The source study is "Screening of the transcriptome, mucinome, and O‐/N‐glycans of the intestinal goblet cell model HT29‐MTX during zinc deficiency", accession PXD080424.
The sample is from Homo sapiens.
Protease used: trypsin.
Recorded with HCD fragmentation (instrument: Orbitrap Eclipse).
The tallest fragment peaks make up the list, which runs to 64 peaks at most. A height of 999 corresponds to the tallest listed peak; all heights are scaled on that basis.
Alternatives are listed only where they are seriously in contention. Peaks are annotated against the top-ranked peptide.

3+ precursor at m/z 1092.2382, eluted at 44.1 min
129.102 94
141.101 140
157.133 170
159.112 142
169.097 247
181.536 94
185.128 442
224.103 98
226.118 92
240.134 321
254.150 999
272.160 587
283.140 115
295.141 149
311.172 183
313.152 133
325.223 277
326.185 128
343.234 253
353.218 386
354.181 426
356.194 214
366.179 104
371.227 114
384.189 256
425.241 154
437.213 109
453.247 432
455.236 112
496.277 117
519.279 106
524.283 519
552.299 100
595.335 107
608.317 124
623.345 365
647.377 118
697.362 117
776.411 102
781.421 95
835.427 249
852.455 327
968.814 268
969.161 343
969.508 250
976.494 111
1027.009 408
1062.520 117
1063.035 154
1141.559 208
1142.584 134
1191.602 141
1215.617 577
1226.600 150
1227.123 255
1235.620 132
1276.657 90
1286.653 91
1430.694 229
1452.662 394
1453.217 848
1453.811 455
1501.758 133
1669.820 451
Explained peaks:
y4: 519.279
y5: 647.377
y6: 776.411
y8: 976.494
y11: 1215.617
y11²⁺: 608.317
y12: 1286.653
y14: 1430.694
y15: 1501.758
y17: 1669.820
y17²⁺: 835.427
y22²⁺: 1027.009
y23²⁺: 1062.520
y25²⁺: 1141.559
y27²⁺: 1226.600
b2: 185.128
b3: 272.160
b4: 371.227
y1-H2O: 129.102
b3-H2O: 254.150
b4-H2O: 353.218
a2: 157.133
a4: 343.234
internal PAG: 226.118
internal AAP: 240.134
internal PAGG: 283.140
internal AAPA: 311.172
internal APGS: 313.152
internal PGSAA: 384.189
internal PAGGAV: 453.247
Match: LASVPAGGAVAVSAAPGSAAPAAGSAPAAAEEKKDEK [0.90]
Molecular formula: C140H232N40O50
Theoretical neutral mass: 3273.6841 Da
Backbone bonds with an ion: 16 of 36
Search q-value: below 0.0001
Neutral mass: 3273.693 Da